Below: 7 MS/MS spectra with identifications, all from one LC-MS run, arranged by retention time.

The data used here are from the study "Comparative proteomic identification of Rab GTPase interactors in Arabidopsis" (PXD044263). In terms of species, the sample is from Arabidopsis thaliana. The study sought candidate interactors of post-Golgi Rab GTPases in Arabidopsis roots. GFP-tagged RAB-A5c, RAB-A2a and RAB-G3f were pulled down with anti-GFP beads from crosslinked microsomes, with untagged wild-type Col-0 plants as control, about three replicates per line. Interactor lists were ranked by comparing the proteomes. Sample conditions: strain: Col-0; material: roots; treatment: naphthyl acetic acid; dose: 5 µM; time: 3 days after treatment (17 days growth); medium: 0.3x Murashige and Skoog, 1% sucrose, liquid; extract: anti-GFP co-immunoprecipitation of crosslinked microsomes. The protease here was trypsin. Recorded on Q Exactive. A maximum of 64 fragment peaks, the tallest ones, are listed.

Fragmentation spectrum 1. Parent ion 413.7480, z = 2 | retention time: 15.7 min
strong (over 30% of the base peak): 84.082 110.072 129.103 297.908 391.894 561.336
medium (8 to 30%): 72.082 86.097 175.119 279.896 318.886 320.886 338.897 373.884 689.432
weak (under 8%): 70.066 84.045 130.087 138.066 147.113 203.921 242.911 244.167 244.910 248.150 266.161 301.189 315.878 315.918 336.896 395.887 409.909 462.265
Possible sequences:
1) HKVTSVR: high, 98%
Mass error: -0.8 ppm; Precursor neutral mass: 825.481 Da
Peak assignments: H immonium (110.072), y5 (561.336), K-NH3 immonium (84.082), y6 (689.432), y1 (175.119), V immonium (72.082), y4 (462.265), b2 (266.161), b2-H2O (248.150)

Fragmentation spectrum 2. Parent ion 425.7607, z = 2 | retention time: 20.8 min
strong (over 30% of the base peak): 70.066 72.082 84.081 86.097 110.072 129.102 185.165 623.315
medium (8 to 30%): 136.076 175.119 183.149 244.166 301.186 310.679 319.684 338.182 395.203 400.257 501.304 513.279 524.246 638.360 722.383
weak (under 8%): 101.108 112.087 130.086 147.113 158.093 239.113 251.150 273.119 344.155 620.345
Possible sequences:
1) VIHTVGPK: high, 99%
Mass error: -0.5 ppm; Precursor neutral mass: 849.507 Da
Peak assignments: K-NH3 immonium (84.081), y1-H2O (129.102), L/I immonium (86.097), V immonium (72.082), H immonium (110.072), P immonium (70.066), a2 (185.165), y6(2+) (319.684), int HTV (338.182), y6 (638.360), y5 (501.304), y3 (301.186), y6-H2O(2+) (310.679), y4 (400.257), y2 (244.166), int HTVG (395.203), y1 (147.113), int HT (239.113), K immonium (101.108), int IH (251.150), y6-H2O (620.345), y1-NH3 (130.086)

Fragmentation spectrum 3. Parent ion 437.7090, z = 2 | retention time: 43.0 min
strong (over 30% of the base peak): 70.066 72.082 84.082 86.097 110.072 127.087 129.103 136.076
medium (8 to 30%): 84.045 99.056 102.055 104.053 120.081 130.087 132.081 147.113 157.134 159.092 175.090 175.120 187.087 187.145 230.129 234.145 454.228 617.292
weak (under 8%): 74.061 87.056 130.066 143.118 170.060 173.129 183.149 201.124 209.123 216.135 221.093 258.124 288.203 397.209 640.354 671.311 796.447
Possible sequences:
1) AWYGYSK: high, 98%
Mass error: +1.5 ppm; Precursor neutral mass: 873.403 Da
Peak assignments: K-NH3 immonium (84.082), y1-H2O (129.103), Y immonium (136.076), y2 (234.145), y1 (147.113), W immonium (159.092), a2 (230.129), y5 (617.292), y1-NH3 (130.087), y4 (454.228), b2 (258.124), y2-H2O (216.135), y3 (397.209)

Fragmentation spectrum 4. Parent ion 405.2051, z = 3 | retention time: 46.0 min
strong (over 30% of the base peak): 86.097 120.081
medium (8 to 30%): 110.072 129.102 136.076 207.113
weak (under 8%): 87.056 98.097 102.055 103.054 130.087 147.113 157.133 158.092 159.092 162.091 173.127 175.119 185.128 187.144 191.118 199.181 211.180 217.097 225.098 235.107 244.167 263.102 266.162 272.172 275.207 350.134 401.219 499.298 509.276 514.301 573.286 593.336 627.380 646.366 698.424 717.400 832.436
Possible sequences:
1) FSFDAFSHKK: high, 99%
Mass error: +0.6 ppm; Precursor neutral mass: 1212.593 Da
Peak assignments: F immonium (120.081), a2 (207.113), y1-H2O (129.102), H immonium (110.072), y1 (147.113), b2 (235.107), y1-NH3 (130.087), y4 (499.298), y7 (832.436), int FD (263.102), int SH (225.098), int HK (266.162), y6 (717.400), y2 (275.207), y5 (646.366), int SFD (350.134), b2-H2O (217.097)

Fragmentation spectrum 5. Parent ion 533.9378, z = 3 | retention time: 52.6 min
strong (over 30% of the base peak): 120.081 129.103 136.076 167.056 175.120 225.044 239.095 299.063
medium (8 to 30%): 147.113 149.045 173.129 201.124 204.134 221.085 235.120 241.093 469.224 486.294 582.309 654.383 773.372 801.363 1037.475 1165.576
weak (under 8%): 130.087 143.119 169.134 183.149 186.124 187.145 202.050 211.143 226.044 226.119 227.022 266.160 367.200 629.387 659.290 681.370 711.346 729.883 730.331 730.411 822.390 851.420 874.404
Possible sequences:
1) LSPHKYYELYMR: high, 99%
Mass error: +0.0 ppm; Precursor neutral mass: 1598.792 Da
Peak assignments: Y immonium (136.076), y1 (175.120), a2 (173.129), y7 (1037.475), y4 (582.309), y3 (469.224), y8 (1165.576), b2 (201.124), y5 (711.346)

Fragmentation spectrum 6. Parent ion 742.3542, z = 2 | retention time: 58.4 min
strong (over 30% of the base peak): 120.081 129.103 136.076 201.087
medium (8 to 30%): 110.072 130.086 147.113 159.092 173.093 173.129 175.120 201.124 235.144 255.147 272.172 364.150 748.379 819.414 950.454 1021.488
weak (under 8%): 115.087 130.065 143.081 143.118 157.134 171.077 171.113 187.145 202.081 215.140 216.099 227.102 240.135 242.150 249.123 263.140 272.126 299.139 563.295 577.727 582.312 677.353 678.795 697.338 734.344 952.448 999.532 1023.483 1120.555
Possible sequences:
1) AEYVAMAANSGFPR: high, 99%
Mass error: +0.9 ppm; Source protein: Indole glucosinolate O-methyltransferase 5 (IGMT5, Q9SRD4); Taxon: Arabidopsis thaliana; Precursor neutral mass: 1482.694 Da
Peak assignments: Y immonium (136.076), F immonium (120.081), b2 (201.087), y10 (1021.488), y1 (175.120), y9 (950.454), y8 (819.414), b3 (364.150), a2 (173.093), y7 (748.379), y2 (272.172), int YV-CO (235.144), y2-NH3 (255.147), y11 (1120.555), int VA (171.113), int VA-CO (143.118), int AA-CO (115.087), int YV (263.140), int AA (143.081), int NS (202.081), y5 (563.295)

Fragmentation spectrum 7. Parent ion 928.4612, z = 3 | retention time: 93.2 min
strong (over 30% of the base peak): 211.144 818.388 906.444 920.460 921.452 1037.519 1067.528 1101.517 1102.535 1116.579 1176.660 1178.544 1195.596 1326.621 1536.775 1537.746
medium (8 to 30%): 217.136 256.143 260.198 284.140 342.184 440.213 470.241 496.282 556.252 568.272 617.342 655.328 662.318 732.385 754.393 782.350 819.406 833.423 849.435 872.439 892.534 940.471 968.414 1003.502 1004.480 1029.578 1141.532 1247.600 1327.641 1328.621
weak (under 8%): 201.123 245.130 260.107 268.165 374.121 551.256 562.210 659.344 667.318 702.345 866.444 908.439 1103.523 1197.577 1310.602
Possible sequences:
1) IMKEEAFGPIMPIMQFSTDEEVIK: high, 99%
Mass error: -0.5 ppm; Precursor neutral mass: 2782.362 Da
Peak assignments: int PI (211.144), y9 (1067.528), y8 (920.460), b8 (906.444), y11 (1326.621), b10 (1116.579), y10 (1195.596), y10-NH3 (1178.544), y13 (1536.775), int PIM (342.184), b11 (1247.600), y2 (260.198), b12-NH3 (1327.641), b9 (1003.502), y5 (617.342), y7 (833.423), int PIMQ (470.241), y6 (732.385), a2 (217.136), b2 (245.130), b6 (702.345), int MQ (260.107), int DEE (374.121), int GPI (268.165), b23-NH3(2+) (1310.602), y21-NH3(2+) (1197.577)